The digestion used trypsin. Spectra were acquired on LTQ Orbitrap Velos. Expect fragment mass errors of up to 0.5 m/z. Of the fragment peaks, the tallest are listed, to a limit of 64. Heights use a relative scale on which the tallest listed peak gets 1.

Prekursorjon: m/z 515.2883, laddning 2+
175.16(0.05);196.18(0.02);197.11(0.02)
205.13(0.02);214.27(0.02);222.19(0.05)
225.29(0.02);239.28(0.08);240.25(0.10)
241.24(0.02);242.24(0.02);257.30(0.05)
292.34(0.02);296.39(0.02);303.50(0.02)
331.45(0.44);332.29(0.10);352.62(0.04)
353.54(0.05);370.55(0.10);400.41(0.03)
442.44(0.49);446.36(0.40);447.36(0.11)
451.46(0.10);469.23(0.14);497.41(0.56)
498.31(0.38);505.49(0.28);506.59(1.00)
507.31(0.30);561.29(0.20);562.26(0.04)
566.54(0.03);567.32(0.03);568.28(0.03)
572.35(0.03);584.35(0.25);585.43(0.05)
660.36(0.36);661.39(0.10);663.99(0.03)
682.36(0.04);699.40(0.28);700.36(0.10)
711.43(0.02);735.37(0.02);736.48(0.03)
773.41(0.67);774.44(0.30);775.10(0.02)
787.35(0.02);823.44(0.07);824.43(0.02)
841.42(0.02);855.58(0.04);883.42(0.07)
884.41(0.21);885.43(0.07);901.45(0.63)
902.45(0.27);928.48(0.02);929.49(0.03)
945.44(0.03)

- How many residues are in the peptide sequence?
  A total of 9 residues.

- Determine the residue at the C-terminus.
  R, that is, arginine.

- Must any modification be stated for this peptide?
  No, none to report.

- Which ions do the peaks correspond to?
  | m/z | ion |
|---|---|
| 175.16 | y1 +R |
| 446.36 | y4 +DGV |
| 561.29 | y5 +D |
| 660.36 | y6 +V |
| 773.41 | y7 +I |
| 901.45 | y8 +Q |
| 469.23 | b4 |
| 584.35 | b5 +D |
| 699.40 | b6 +D |
| 855.58 | b8 +GV |
| 883.42 | y8-H2O |
| 884.41 | y8-NH3 |
| 442.44 | y8-H2O^2+ |
| 239.28 | b2-H2O |
| 240.25 | b2-NH3 |
| 567.32 | b5-NH3 |
| 682.36 | b6-NH3 |
| 451.46 | y8^2+ or b4-H2O |
| 506.59 | precursor-H2O^2+ |
| 447.36 | y4 iso1 |
| 562.26 | y5 iso1 |
| 585.43 | b5 iso1 |
| 661.39 | y6 iso1 |
| 700.36 | b6 iso1 |
| 774.44 | y7 iso1 |
| 885.43 | y8-NH3 iso1 |
| 902.45 | y8 iso1 |

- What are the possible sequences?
  KQIVDDGVR, 99%

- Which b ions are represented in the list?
  b4, b5, b6 and b8.

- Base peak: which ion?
  The peak at m/z 506.59 is the ion precursor-H2O^2+, which here means the whole peptide after loss of water.